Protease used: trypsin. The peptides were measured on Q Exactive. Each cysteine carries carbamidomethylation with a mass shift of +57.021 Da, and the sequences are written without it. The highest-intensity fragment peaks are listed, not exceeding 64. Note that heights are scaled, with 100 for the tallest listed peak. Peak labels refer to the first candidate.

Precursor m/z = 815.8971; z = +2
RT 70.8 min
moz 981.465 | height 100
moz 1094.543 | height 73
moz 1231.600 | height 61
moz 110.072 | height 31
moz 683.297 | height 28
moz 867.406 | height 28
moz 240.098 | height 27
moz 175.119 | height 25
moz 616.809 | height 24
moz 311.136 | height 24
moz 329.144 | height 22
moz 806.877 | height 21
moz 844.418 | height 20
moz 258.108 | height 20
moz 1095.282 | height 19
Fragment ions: y8 (981.465), y9 (1094.543), y10 (1231.600), Imm-H (110.072), y5 (683.297), y7 (867.406), b2-H2O (240.098), y1 (175.119), b3-H2O (311.136), b3 (329.144), precursor-H2O 2+ (806.877), b2 (258.108)
ID: EQAAHLNAISEYER (99%)
Intensity explained: 88%
Bonds covered: 8 of 13
Measured neutral mass: 1629.780 Da
Residues whose order the peaks leave open: E1-Q2, A8-I9, S10-E13